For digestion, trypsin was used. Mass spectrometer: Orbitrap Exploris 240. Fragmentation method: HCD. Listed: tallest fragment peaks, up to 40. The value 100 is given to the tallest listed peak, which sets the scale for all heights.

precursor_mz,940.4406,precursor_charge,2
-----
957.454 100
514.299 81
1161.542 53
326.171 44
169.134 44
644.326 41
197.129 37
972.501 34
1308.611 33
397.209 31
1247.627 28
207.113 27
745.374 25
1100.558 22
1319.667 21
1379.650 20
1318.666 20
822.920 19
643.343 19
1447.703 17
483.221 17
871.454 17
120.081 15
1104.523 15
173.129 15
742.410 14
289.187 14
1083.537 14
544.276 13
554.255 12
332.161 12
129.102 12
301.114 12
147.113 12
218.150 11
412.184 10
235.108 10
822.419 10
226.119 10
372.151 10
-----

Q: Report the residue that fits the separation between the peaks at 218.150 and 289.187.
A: The spacing of 71.037 matches alanine (A), whose residue mass is 71.037.

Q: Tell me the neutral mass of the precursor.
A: Multiplying (m/z − 1.00728) by 2 gives a neutral mass of 1878.867 Da.

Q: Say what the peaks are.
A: 147.113 y1 +K, 218.150 y2 +A, 289.187 y3 +A, 644.326 y6 +PEE, 745.374 y7 +T, 957.454 y9 +PD, 1104.523 y10 +F, 1161.542 y11 +G, 1308.611 y12 +F, 1379.650 y13 +A, 129.102 y1-18, 412.184 b5-18, 483.221 b6-18, 554.255 b7-18, 173.129 a2, 301.114 internal-DGGA, 120.081 immonium F

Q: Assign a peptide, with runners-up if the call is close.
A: SIDGGAAFGFPDTPEEAAK
Match probability: 0.99